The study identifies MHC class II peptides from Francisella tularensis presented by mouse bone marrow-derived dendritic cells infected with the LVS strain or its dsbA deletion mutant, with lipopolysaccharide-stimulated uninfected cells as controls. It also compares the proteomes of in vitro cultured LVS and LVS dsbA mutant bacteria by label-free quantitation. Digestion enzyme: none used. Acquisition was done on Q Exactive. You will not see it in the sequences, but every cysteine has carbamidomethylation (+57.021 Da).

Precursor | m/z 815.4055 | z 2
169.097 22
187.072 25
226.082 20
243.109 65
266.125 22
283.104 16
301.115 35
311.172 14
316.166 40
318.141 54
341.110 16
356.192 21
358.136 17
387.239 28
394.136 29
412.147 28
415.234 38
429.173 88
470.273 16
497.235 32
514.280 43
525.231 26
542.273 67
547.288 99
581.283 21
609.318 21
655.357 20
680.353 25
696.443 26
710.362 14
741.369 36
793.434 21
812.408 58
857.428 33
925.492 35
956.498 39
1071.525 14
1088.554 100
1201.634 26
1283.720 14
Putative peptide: ADNQIYIAGHPAFVN - confident, 99%
Modified residues: none
Molecular formula: C74H108N20O22
Calculated monoisotopic mass: 1628.7947 Da
Precursor error: +1.1 ppm
Share of listed intensity explained: 59%
Bond coverage: 8 of 14
Protein match: Heterogeneous nuclear ribonucleoprotein L (Hnrnpl, Q8R081)
Location: 155-169
Measured neutral mass: 1628.796 Da
Order not fixed by the main ion series: A1-D2, G9-H10, P11-N15
Labelled peaks:
547.288: y(5)
741.369: y(7)
812.408: y(8)
925.492: y(9)
1088.554: y(10)
1201.634: y(11)
187.072: b(2)
301.115: b(3)
429.173: b(4)
1071.525: y(10)-NH3
283.104: b(3)-H2O
412.147: b(4)-NH3
525.231: b(5)-NH3
169.097: internal-PA
243.109: internal-NQ
266.125: internal-AGH
316.166: internal-PAF
356.192: internal-NQI
358.136: internal-DNQ
415.234: internal-PAFV